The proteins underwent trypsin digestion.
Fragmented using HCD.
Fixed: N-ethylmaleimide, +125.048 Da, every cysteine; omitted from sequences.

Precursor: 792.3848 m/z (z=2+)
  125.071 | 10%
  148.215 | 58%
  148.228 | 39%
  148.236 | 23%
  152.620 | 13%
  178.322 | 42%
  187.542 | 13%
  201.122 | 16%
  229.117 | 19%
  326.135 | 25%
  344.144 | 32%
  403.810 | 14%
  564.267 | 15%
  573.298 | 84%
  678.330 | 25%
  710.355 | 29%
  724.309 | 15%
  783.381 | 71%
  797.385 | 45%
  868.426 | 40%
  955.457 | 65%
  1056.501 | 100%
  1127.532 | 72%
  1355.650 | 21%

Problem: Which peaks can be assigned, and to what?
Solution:
  201.122 a2
  229.117 b2
  326.135 b3-H2O
  344.144 b3
  564.267 y11^2+
  573.298 y5
  678.330 y13^2+
  710.355 y6
  783.381 parent-H2O^2+
  797.385 y7
  868.426 y8
  955.457 y9
  1056.501 y10
  1127.532 y11
  1355.650 y13

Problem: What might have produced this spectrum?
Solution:
* EVDLATSASHPETAR	99%